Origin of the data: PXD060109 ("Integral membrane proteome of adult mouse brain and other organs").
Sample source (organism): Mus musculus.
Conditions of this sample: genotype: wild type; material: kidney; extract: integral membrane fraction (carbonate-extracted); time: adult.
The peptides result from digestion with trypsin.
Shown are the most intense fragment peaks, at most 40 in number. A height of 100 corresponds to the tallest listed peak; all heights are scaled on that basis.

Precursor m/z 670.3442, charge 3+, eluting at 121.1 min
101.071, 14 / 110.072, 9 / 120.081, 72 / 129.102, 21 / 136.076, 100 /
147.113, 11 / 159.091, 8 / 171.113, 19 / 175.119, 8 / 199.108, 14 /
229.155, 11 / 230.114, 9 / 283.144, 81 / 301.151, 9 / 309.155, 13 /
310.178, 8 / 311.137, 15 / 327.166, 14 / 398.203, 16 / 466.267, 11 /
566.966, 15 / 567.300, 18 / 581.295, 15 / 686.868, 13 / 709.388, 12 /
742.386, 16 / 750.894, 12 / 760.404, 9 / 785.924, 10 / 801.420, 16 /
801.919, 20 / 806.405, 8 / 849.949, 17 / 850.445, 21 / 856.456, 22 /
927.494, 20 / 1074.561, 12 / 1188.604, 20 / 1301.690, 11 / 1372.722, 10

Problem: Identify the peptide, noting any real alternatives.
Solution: YFPTQALNFAFKDK(fo)YK
P(correct): 90%
Lower-ranked matches: none close

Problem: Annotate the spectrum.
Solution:
m/z 101.071: immonium Q
m/z 120.081: immonium F
m/z 129.102: y1-H2O
m/z 136.076: immonium Y
m/z 147.113: y1
m/z 171.113: internal-PT-CO
m/z 199.108: internal-PT
m/z 230.114: internal-TQ
m/z 283.144: a2
m/z 301.151: internal-TQA
m/z 309.155: internal-PTQ-H2O
m/z 310.178: y2
m/z 311.137: b2
m/z 327.166: internal-PTQ
m/z 398.203: internal-PTQA
m/z 466.267: y3
m/z 566.966: y14³⁺
m/z 567.300: y14³⁺+i
m/z 581.295: y4
m/z 686.868: y11²⁺
m/z 709.388: y5
m/z 742.386: y12-NH3²⁺
m/z 750.894: y12²⁺
m/z 801.420: y13²⁺
m/z 801.919: y13²⁺+i
m/z 849.949: y14²⁺
m/z 850.445: y14²⁺+i
m/z 856.456: y6
m/z 927.494: y7
m/z 1074.561: y8
m/z 1188.604: y9
m/z 1301.690: y10
m/z 1372.722: y11